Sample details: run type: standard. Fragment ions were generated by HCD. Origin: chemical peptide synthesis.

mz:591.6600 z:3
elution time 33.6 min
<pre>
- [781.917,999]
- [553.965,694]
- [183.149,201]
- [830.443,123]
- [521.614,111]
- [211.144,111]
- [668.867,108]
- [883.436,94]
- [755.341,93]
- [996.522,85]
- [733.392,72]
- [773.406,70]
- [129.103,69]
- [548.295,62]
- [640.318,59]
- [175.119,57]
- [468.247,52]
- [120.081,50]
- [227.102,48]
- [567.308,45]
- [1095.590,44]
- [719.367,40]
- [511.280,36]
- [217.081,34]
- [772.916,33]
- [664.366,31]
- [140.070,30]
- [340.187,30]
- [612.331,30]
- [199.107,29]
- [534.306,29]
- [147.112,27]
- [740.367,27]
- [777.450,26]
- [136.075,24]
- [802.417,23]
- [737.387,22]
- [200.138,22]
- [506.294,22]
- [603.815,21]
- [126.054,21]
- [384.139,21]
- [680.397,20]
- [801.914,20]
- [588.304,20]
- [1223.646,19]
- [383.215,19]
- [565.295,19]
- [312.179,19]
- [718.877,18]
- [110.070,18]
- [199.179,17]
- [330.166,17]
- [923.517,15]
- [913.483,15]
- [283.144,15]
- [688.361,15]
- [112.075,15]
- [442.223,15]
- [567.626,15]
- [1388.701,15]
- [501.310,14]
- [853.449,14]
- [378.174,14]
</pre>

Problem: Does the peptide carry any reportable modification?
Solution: No reportable modification.

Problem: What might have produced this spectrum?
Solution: LPPELQVLKDEQAHR
Estimated confidence: 0.99
Alternatives: none in contention

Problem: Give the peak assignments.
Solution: 110.070 -> imm. H; 175.119 -> y1; 183.149 -> a2; 199.107 -> internal PE-CO; 211.144 -> b2; 227.102 -> internal PE; 312.179 -> y2; 340.187 -> internal PEL; 378.174 -> y6²⁺; 383.215 -> y3; 442.223 -> y7²⁺; 468.247 -> internal PELQ; 501.310 -> b9-NH3²⁺; 521.614 -> y13³⁺; 548.295 -> y9²⁺; 553.965 -> y14³⁺; 565.295 -> internal PPELQ; 603.815 -> y10-NH3²⁺; 612.331 -> y10²⁺; 640.318 -> y5; 664.366 -> internal PPELQV; 668.867 -> y11²⁺; 680.397 -> internal PELQVL; 733.392 -> y12²⁺; 755.341 -> y6; 772.916 -> y13-H2O²⁺; 773.406 -> y13-NH3²⁺; 777.450 -> b7; 781.917 -> y13²⁺; 830.443 -> y14²⁺; 883.436 -> y7; 996.522 -> y8; 1095.590 -> y9; 1223.646 -> y10